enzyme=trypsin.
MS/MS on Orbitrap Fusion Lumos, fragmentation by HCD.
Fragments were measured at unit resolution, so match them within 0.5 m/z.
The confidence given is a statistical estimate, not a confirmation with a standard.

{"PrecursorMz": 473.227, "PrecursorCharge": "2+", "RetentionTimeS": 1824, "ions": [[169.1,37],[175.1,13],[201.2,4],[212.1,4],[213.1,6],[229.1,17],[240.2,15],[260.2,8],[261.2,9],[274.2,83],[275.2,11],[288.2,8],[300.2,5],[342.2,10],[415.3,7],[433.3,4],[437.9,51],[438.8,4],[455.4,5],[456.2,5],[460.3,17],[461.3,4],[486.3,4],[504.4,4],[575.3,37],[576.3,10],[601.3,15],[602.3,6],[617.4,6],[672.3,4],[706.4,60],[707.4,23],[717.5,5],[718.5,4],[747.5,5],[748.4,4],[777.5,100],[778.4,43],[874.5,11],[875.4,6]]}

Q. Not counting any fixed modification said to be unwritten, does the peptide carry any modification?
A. Nope.

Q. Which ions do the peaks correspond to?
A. 175.1 -> y1 | 274.2 -> y2 | 460.3 -> y4 | 575.3 -> y5 | 288.2 -> y5 2+ | 706.4 -> y6 | 777.5 -> y7 | 874.5 -> y8 | 437.9 -> y8 2+ | 169.1 -> b2 | 240.2 -> b3 | 486.3 -> b5 | 672.3 -> b7 | 212.1 -> a3 | 461.3 -> y4 isotope | 576.3 -> y5 isotope | 707.4 -> y6 isotope | 778.4 -> y7 isotope | 875.4 -> y8 isotope

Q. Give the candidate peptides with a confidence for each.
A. APAMDADVR 0.99

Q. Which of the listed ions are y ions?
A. y1, y2, y4, y5, y6, y7 and y8.

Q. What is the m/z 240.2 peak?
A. At m/z 240.2: b3, corresponding to the first 3 residues (APA), charge 1+.